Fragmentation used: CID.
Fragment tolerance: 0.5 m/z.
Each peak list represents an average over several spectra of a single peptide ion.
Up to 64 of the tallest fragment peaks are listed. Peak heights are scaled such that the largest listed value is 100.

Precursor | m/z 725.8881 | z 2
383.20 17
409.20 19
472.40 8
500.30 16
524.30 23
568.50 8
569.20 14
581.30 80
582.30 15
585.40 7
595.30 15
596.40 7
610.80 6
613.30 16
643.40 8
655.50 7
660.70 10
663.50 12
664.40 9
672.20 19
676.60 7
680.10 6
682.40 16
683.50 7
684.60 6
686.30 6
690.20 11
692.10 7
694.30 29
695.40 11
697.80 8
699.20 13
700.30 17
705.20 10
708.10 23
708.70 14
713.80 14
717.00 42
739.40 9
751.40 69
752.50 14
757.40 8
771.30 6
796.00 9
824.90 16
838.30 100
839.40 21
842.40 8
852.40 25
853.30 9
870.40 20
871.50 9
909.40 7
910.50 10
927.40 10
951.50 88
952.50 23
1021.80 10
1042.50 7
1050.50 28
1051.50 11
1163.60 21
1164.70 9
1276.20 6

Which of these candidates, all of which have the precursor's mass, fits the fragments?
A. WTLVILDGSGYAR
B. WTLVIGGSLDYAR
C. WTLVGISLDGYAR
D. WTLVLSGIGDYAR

Choice D (WTLVLSGIGDYAR).

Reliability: 99%
Peak identities: y3 = 409.20, y4 = 524.30, y5 = 581.30, y6 = 694.30, y7 = 751.40, y8 = 838.30, y9 = 951.50, y10 = 1050.50, y11 = 1163.60, b4 = 500.30, b5 = 613.30, b6 = 700.30, b7 = 757.40, b8 = 870.40, b9 = 927.40, b10 = 1042.50, b3-H2O = 383.20, b5-H2O = 595.30, b6-H2O = 682.40, b7-H2O = 739.40, b8-H2O = 852.40, b9-H2O = 909.40, a4 = 472.40, a5 = 585.40, a8 = 842.40, precursor-H2O 2+ = 717.00, y5 iso1 = 582.30, b5-H2O iso1 = 596.40, b6-H2O iso1 = 683.50, y6 iso1 = 695.40, y7 iso1 = 752.50, y8 iso1 = 839.40, b8-H2O iso1 = 853.30, b8 iso1 = 871.50, y9 iso1 = 952.50, y10 iso1 = 1051.50, y11 iso1 = 1164.70